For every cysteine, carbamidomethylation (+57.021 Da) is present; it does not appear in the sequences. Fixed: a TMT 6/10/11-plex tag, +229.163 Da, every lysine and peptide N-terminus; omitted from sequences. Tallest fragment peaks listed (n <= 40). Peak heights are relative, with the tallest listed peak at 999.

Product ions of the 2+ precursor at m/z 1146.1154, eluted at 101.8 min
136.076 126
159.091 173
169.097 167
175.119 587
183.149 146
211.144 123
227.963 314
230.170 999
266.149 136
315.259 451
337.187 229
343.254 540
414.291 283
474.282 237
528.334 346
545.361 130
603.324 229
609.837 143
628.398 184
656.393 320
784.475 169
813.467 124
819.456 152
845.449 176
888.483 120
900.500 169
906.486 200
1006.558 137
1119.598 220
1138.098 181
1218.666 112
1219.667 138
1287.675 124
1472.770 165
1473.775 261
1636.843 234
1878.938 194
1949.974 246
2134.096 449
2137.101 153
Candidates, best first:
1. LANQYSVNVVEIEEWLR - 99%
Modified residues: only the fixed ones
Chemical formula: C101[13C]4H164N25[15N]O31
Precursor mass error: +0.1 ppm
Cleavages seen: 12 of 16
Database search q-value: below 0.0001
From protein: Tiggrin (Tig, Q9VMD9)
Location: 1330-1346
Residues the ladder does not order: V7-N8, V10-E11, I12-E13, W15-L16
Matched peaks: y1 175.119, y3 474.282, y4 603.324, y6 845.449, y12 1472.770, b1 343.254, b2 414.291, b3 528.334, b4 656.393, b5 819.456, b6 906.486, b8 1119.598, b9 1218.666, b6-H2O 888.483, a1 315.259, a4 628.398, Imm-Y 136.076, Imm-W 159.091, cleaved tag 230.170, b9 iso1 1219.667, y12 iso1 1473.775

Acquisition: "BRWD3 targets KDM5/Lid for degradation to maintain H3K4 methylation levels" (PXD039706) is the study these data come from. Sample species: Drosophila melanogaster. The sample: material: embryos; time: 18-24 h after egg laying; extract: anti-HA immunoprecipitation; mixed conditions: BRWD3-HA IP and Oregon-R control IP, 3 replicates each. The sample was digested using trypsin. MS2 spectra: HCD, acquired on Orbitrap Fusion.